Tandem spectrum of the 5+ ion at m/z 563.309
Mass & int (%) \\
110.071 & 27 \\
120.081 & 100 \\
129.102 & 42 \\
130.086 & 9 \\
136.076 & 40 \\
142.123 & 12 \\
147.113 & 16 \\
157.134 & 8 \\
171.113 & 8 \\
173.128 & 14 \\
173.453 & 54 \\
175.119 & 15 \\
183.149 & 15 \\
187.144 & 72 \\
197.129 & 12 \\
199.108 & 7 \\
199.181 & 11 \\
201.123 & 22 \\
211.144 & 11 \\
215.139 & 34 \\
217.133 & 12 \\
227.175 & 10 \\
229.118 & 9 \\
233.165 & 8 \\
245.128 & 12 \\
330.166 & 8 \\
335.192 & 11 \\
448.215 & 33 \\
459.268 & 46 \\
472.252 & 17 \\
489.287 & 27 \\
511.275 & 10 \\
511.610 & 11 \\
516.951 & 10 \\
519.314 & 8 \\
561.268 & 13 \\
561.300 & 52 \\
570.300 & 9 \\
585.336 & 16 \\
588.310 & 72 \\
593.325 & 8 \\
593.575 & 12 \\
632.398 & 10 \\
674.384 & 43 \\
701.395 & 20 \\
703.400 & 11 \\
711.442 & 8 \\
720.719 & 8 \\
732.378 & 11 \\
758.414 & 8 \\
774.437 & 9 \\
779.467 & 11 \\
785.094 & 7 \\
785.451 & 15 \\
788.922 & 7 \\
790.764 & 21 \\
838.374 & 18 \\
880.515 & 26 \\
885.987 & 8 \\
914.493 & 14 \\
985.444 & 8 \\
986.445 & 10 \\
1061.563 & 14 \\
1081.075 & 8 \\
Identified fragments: 147.113 -> y1 +K; 335.192 -> y3 +ST; 472.252 -> y4 +H; 585.336 -> y5 +I; 785.451 -> y7 +SI; 914.493 -> y8 +E; 1061.563 -> y9 +F; 885.987 -> y15++; 720.719 -> y18+++ +TC[Carbamidomethyl]K; 758.414 -> y19+++ +L; 790.764 -> y20+++ +P; 215.139 -> b2 +IT; 129.102 -> y1-H2O; 130.086 -> y1-NH3; 197.129 -> b2-H2O; 561.300 -> b10-H2O++; 187.144 -> a2; 330.166 -> int TLD; 110.071 -> imm. H; 120.081 -> imm. F
Interpretation: ITLDPLTC[Carbamidomethyl]KPIKEELFESIIHSTK [very high, 99%]
PTMs: carbamidomethylation on C8
Theoretical neutral mass: 2811.5092 Da
Matched intensity: 41%
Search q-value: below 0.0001
Taxon: Sulfurospirillum multivorans

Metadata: The study covers Sulfurospirillum multivorans and Sulfurospirillum cavolei NBRC 109482. Sample details: material: cells; extract: crude extract, short SDS gel cleanup. Cleaved with trypsin. The fragmentation method was HCD, and the measurements were made on Orbitrap Fusion.